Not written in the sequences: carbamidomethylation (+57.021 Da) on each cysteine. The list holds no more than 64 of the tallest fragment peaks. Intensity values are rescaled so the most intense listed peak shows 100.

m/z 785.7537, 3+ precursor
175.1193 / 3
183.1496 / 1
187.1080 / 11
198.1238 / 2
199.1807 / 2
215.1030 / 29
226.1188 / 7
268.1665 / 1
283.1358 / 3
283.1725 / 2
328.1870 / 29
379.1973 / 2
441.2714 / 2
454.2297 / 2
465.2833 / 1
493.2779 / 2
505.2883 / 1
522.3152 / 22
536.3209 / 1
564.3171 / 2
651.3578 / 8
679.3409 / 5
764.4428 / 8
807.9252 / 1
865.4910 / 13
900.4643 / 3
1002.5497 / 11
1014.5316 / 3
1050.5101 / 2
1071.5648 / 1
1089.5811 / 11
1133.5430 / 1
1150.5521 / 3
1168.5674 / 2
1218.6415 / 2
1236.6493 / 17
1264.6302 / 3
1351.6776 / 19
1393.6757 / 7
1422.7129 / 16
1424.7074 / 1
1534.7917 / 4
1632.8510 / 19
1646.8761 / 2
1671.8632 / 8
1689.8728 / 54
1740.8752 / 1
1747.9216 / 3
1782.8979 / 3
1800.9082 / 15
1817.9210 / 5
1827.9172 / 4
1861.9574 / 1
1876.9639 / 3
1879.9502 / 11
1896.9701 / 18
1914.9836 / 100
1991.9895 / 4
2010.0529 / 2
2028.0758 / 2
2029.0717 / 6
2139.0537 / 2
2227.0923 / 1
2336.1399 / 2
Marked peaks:
175.12,y1 +R
522.32,y4 +PHL
651.36,y5 +E
764.44,y6 +I
865.49,y7 +T
1002.55,y8 +H
1089.58,y9 +S
1236.65,y10 +F
1351.68,y11 +D
1422.71,y12 +A
1632.85,y14 +PL
1689.87,y15 +G
1817.92,y16 +Q
1914.98,y17 +P
2028.08,y18 +L
1014.53,y18++
215.10,b2 +DV
328.19,b3 +I
441.27,b4 +L
505.29,y4-NH3
1071.56,y9-H2O
1218.64,y10-H2O
807.93,y14-H2O++
1671.86,y15-H2O
1800.91,y16-NH3
900.46,y16-H2O++
1896.97,y17-H2O
2010.05,y18-H2O
187.11,a2
198.12,int(PQ-CO)
226.12,int(PQ)
268.17,int(GPL)
493.28,int(PQGPL)
564.32,int(PQGPLA)
Proposed peptide: DVILPQGPLADFSHTIEPHLR 99%
Modified residues: none | Calculated monoisotopic mass: 2354.2383 Da | Precursor mass error: +0.4 ppm | Matched intensity: 84% | Bonds covered: 16 of 20 | Organism: Trichoplusia ni

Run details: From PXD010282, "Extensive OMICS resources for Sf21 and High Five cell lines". Species listed for the study: Spodoptera frugiperda and Trichoplusia ni. Enzyme used for proteolysis: trypsin. Fragments with a clear isotope pattern were recalculated as singly charged ions.